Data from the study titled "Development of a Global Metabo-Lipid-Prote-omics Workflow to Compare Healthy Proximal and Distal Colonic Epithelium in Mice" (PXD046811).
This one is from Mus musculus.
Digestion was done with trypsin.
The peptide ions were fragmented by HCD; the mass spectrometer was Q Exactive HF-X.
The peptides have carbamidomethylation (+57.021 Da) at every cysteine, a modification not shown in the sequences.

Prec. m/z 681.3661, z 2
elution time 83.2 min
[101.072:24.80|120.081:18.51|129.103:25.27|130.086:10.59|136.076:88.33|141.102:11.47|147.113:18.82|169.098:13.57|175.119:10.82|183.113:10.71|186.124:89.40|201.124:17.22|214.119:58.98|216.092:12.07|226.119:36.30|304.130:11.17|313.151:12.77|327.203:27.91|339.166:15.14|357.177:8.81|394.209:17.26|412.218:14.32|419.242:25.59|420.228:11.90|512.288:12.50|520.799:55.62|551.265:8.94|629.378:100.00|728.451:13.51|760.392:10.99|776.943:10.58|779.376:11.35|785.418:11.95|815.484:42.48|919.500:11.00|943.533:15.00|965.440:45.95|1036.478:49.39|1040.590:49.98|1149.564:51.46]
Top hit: ASYPQSVPIPFR, 0.99
Mass error: +2.7 ppm
Intensity explained: 49%
Cleavages seen: 7 of 11
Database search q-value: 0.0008
From protein: Unconventional myosin-Ia (Myo1a, O88329)
Location: 859-870
Residues the ladder does not order: A1-Y3, P8-I9, P10-F11
Assignments:
[101.072:24.80 [immonium Q]|120.081:18.51 [immonium F]|129.103:25.27 [unknown]|130.086:10.59 [unknown]|136.076:88.33 [immonium Y]|141.102:11.47 [unknown]|147.113:18.82 [unknown]|169.098:13.57 [unknown]|175.119:10.82 [y1+]|183.113:10.71 [unknown]|186.124:89.40 [unknown]|201.124:17.22 [unknown]|214.119:58.98 [unknown]|216.092:12.07 [unknown]|226.119:36.30 [internal-PQ]|304.130:11.17 [b3-H2O+]|313.151:12.77 [internal-PQS]|327.203:27.91 [unknown]|339.166:15.14 [unknown]|357.177:8.81 [unknown]|394.209:17.26 [unknown]|412.218:14.32 [internal-PQSV]|419.242:25.59 [y3+]|420.228:11.90 [unknown]|512.288:12.50 [y9-NH3++]|520.799:55.62 [y9++]|551.265:8.94 [unknown]|629.378:100.00 [y5+]|728.451:13.51 [y6+]|760.392:10.99 [unknown]|776.943:10.58 [unknown]|779.376:11.35 [unknown]|785.418:11.95 [unknown]|815.484:42.48 [y7+]|919.500:11.00 [unknown]|943.533:15.00 [y8+]|965.440:45.95 [unknown]|1036.478:49.39 [unknown]|1040.590:49.98 [y9+]|1149.564:51.46 [unknown]]
Apparently also in the isolation window: NVLAGEVEMSWK, charge 2, m/z 681.84; its peaks: y1+ 147.113, b2+ 214.119, b3+ 327.203, y3+ 420.228, y4+ 551.265, y6+ 779.376, y8+ 965.440, y9+ 1036.478, y10+ 1149.564